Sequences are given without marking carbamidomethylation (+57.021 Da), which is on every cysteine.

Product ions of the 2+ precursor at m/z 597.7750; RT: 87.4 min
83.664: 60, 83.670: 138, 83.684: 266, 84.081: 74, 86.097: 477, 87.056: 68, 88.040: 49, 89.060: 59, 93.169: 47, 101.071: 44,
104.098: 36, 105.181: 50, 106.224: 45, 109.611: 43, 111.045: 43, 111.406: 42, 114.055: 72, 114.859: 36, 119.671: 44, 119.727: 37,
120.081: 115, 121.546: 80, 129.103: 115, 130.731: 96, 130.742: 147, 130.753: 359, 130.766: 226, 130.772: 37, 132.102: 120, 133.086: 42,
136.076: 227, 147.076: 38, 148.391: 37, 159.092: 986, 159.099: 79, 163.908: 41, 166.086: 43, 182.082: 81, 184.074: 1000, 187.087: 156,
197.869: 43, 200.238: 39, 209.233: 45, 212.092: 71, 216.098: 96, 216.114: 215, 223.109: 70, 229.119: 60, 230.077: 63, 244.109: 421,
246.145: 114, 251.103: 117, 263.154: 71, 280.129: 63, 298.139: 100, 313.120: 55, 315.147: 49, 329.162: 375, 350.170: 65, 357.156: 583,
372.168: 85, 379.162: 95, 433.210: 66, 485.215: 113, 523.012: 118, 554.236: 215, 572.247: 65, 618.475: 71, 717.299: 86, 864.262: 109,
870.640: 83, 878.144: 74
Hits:
1. (ac)-AGWQSYVDNL	high, 99%
Chemical formula: C54H75N13O18 | Monoisotopic mass: 1193.5353 Da | Precursor mass error: +0.1 ppm | Share of listed intensity explained: 40% | Backbone bonds with an ion: 6 of 9 | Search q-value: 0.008 | Protein match: Profilin-2 (PFN2, P35080) | Residues: 2-11 | Protein's organism: Homo sapiens | Residues the ladder does not order: G2-W3, Y6-D8
Peak assignments: immonium L/I (86.10); immonium N (87.06); immonium D (88.04); immonium Q (101.07); b1 (114.06); y1 (132.10); immonium Y (136.08); immonium W (159.09); y2-17 (229.12); y2 (246.15); a3 (329.16); internal SYV (350.17); b3 (357.16); internal GWQ (372.17); internal QSY (379.16); b4 (485.22); b5-18 (554.24); b5 (572.25); b6-18 (717.30)

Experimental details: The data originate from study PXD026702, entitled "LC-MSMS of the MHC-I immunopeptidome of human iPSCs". Species: Homo sapiens. Data were acquired on peptides that had not been treated with a protease. Instrument of acquisition: Q Exactive HF.